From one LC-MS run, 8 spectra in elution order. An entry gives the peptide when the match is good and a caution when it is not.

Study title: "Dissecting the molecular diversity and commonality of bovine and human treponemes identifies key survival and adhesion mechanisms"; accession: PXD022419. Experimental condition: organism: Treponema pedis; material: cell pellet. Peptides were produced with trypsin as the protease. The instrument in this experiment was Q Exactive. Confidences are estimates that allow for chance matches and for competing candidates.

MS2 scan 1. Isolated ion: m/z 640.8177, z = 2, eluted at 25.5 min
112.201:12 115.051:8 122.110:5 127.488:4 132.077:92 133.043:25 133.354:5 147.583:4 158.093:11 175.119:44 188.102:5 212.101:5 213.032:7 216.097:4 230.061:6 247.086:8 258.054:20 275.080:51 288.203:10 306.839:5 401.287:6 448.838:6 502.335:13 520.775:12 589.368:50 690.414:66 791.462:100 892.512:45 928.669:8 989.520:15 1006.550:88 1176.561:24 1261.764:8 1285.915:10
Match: NC[+57.0215]NTTTSTIIR
Assignment confidence: 99%
Molecular formula: C50H89N17O20S
Bond coverage: 9 of 10
Stretches of unproven order: N1-C2
Explained peaks:
791.462 y7+
1006.550 y9+
690.414 y6+
275.080 b2+
589.368 y5+
892.512 y8+
175.119 y1+
133.043 imm C(cam)
258.054 b2-NH3+
989.520 y9-NH3+
502.335 y4+
158.093 y1-NH3+
288.203 y2+
247.086 a2+
401.287 y3+
188.102 internal NT-CO
216.097 internal NT

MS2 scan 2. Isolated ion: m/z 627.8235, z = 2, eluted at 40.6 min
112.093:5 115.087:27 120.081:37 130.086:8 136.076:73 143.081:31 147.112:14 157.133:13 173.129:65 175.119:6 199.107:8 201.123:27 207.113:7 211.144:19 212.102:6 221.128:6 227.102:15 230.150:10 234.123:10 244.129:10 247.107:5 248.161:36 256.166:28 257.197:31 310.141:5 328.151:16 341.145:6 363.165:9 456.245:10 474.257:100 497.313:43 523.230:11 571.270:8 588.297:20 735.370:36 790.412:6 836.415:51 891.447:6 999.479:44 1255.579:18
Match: AALYTFNPETK
Assignment confidence: 99%
Molecular formula: C58H87N13O18
Bond coverage: 8 of 10
Stretches of unproven order: P8-E9
Explained peaks:
474.257 y4+
136.076 imm Y
836.415 y7+
999.479 y8+
120.081 imm F
248.161 y2+
735.370 y6+
143.081 b2+
256.166 b3+
115.087 a2+
588.297 y5+
328.151 internal PET
227.102 internal PE
147.112 y1+
456.245 y4-H2O+
230.150 y2-H2O+
363.165 internal TFN
571.270 y5-NH3+
199.107 internal PE-CO
130.086 y1-NH3+
212.102 internal NP
341.145 internal NPE
310.141 internal PET-H2O

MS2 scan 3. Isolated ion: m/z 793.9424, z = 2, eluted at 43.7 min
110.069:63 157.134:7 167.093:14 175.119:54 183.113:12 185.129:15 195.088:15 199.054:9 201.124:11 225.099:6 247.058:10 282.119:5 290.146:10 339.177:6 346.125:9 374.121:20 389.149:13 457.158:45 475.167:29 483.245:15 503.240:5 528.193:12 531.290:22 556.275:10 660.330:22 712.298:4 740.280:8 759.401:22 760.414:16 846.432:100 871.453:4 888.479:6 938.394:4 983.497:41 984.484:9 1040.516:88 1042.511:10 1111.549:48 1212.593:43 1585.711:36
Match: IAVNTSIQGSAADIVK
Assignment confidence: 60%
Explained peaks:
760.414 y8+
185.129 b2+
157.134 a2+
888.479 y9+
871.453 y9-NH3+

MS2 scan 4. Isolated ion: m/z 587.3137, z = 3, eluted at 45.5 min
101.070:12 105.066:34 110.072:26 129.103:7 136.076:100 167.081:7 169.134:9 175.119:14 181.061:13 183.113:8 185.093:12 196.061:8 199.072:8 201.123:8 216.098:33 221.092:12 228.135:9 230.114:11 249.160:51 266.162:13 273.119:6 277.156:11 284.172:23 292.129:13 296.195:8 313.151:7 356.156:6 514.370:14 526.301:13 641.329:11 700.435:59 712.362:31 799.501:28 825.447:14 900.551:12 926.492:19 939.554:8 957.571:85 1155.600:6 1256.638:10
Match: LYGAVTTQTIADELHK
Assignment confidence: 99%
Molecular formula: C78H126N20O26
Bond coverage: 9 of 15
Stretches of unproven order: L1-Y2, G3-V5, T7-Q8, E13-L14, H15-K16
Explained peaks:
136.076 imm Y
249.160 a2+
712.362 y6+
110.072 imm H
284.172 y2+
926.492 y8+
825.447 y7+
292.129 internal YGA
266.162 y2-H2O+
526.301 y4+
101.070 imm Q
221.092 internal YG
277.156 b2+
641.329 y5+
230.114 internal TQ
1256.638 y11+
228.135 internal GAV
201.123 internal VT
183.113 internal VT-H2O
129.103 y1-H2O+
1155.600 y10+
Probable second peptide in the scan: SQGTVGELLLR, 2+, precursor 586.84. Ions: y1+ 175.119, b2+ 216.098, b3+ 273.119, y4+ 514.370, y6+ 700.435, y7+ 799.501, y8+ 900.551, y9+ 957.571

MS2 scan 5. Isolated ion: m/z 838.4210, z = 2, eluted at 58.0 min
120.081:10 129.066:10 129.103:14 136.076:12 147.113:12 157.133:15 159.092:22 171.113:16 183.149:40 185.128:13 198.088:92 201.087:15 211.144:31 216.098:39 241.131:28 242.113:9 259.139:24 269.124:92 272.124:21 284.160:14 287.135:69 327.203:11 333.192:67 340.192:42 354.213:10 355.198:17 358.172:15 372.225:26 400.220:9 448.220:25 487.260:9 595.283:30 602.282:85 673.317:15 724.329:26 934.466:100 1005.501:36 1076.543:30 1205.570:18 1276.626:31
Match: AGSAIAEAAPIEFDWK
Assignment confidence: 99%
Molecular formula: C77H114N18O24
Bond coverage: 12 of 15
Stretches of unproven order: A1-G2, A6-E7, P10-I11
Explained peaks:
934.466 y7+
269.124 b4-H2O+
198.088 b3-H2O+
602.282 internal PIEFD
287.135 b4+
333.192 y2+
183.149 internal PI-CO
216.098 b3+
1005.501 y8+
211.144 internal PI
1276.626 y11+
1076.543 y9+
595.283 y4+
724.329 y5+
372.225 a5+
448.220 y3+
259.139 a4+
159.092 imm W
272.124 internal AEA
201.087 internal AE
157.133 internal AI-CO
129.103 y1-H2O+
185.128 internal AI
147.113 y1+
129.066 b2+
120.081 imm F
400.220 b5+

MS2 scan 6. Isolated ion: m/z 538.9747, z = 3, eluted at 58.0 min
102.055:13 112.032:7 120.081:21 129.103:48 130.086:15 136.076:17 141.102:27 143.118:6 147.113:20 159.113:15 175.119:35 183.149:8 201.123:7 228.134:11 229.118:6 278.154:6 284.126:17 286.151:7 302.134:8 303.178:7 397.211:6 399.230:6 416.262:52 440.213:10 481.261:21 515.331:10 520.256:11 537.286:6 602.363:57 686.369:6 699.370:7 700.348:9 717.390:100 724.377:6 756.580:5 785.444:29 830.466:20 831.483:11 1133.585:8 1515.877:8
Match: IKELDSVIDSVLQR
Assignment confidence: 95%
Molecular formula: C70H123N19O24
Bond coverage: 8 of 13
Stretches of unproven order: I1-S6
Explained peaks:
717.390 y6+
602.363 y5+
416.262 y3+
175.119 y1+
785.444 b7+
830.466 y7+
284.126 internal DSV-H2O
102.055 imm E
515.331 y4+
302.134 internal DSV
286.151 y2-NH3+
201.123 internal LD-CO
303.178 y2+
229.118 internal LD
686.369 b6+

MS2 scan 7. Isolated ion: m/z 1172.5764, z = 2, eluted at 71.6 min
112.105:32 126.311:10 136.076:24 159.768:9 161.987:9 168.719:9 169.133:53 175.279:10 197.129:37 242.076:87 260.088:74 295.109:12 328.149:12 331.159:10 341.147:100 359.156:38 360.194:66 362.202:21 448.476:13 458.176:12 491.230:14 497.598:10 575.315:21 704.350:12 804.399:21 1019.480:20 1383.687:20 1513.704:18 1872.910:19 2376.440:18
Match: DGSVLPVYMYTVDVTENVTNK
Assignment confidence: 90%
Molecular formula: C103H162N24O36S
Bond coverage: 8 of 20
Stretches of unproven order: D1-S3, P6-Y8, M9-V12, D13-T15, N17-V18, T19-K21
Explained peaks:
341.147 b4-H2O+
242.076 b3-H2O+
260.088 b3+
169.133 internal PV-CO
359.156 b4+
197.129 internal PV
136.076 imm Y
362.202 y3+
575.315 y5+
1019.480 y9+
1872.910 y16+
1513.704 y13+
491.230 internal PVYM
704.350 y6+
295.109 internal YM
458.176 internal YMY
331.159 a4+

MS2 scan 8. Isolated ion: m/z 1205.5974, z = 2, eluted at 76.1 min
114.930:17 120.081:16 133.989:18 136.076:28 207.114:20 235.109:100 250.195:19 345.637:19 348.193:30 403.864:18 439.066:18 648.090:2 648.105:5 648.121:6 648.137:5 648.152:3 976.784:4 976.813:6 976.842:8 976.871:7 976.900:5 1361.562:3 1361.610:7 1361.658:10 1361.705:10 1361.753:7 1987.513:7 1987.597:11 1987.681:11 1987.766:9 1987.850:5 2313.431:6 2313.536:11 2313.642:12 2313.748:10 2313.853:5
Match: YALLDSEQEPFIWVQSLEDK
Assignment confidence: 60%
Explained peaks:
235.109 b2+
348.193 b3+
136.076 imm Y
207.114 a2+
120.081 imm F
1361.705 y11+